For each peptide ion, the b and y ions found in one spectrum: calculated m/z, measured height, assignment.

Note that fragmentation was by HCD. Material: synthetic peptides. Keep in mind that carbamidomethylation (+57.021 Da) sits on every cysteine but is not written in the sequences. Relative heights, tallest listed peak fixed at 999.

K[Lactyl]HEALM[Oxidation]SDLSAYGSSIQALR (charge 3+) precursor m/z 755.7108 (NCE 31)
175.12,"591" = y(1)
288.20,"120" = y(2)
300.70,"32" = y(5)²⁺
338.18,"153" = b(2)
359.24,"60" = y(3)
399.69,"390" = b(6)²⁺
416.24,"6" = y(8)²⁺
443.21,"42" = b(7)²⁺
467.22,"68" = b(3)
487.30,"93" = y(4)
497.77,"96" = y(9)²⁺
500.72,"588" = b(8)²⁺
538.26,"44" = b(4)
557.27,"195" = b(9)²⁺
600.38,"245" = y(5)
636.30,"131" = b(11)²⁺
651.35,"170" = b(5)
687.41,"93" = y(6)
774.45,"366" = y(7)
798.38,"70" = b(6)
831.47,"999" = y(8)
833.37,"31" = b(15)²⁺
864.44,"86" = y(16)²⁺
885.41,"68" = b(7)
889.92,"47" = b(16)²⁺
989.46,"10" = b(18)²⁺
994.53,"589" = y(9)
1000.44,"361" = b(8)
1065.57,"214" = y(10)
1152.60,"251" = y(11)
1200.56,"41" = b(10)
1578.71,"24" = b(14)

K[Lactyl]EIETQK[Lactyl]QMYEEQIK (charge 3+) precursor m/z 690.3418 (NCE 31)
147.11,"499" = y(1)
260.20,"170" = y(2)
330.17,"621" = b(2)
388.26,"156" = y(3)
405.21,"74" = y(6)²⁺
443.25,"515" = b(3)
501.26,"630" = b(7)²⁺
517.30,"296" = y(4)
565.29,"58" = b(8)²⁺
572.29,"443" = b(4)
630.81,"98" = b(9)²⁺
634.81,"54" = y(9)²⁺
646.34,"654" = y(5)
698.84,"27" = y(10)²⁺
749.37,"63" = y(11)²⁺
801.40,"631" = b(6)
809.40,"828" = y(6)
870.43,"6" = y(13)²⁺
940.44,"999" = y(7)
1001.51,"155" = b(7)
1068.50,"213" = y(8)
1129.57,"71" = b(8)
1260.61,"22" = b(9)
1268.62,"141" = y(9)

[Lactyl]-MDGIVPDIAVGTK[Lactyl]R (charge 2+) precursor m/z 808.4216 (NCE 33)
175.12,"20" = y(1)
375.24,"7" = y(2)
476.28,"7" = y(3)
514.79,"34" = y(9)²⁺
533.30,"69" = y(4)
564.32,"21" = y(10)²⁺
632.37,"38" = y(5)
703.41,"69" = y(6)
816.49,"127" = y(7)
931.52,"25" = y(8)
1028.57,"999" = y(9)
1127.64,"255" = y(10)
1240.73,"15" = y(11)
1297.75,"9" = y(12)
1412.77,"20" = y(13)

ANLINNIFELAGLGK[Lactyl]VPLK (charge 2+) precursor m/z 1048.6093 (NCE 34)
147.11,"261" = y(1)
186.09,"905" = b(2)
260.20,"115" = y(2)
299.17,"672" = b(3)
357.25,"999" = y(3)
412.26,"76" = b(4)
456.32,"231" = y(4)
640.34,"77" = b(6)
713.46,"205" = y(6)
753.43,"81" = b(7)
826.54,"76" = y(7)
883.56,"290" = y(8)
954.60,"260" = y(9)
1067.68,"91" = y(10)
1196.72,"157" = y(11)
1343.79,"357" = y(12)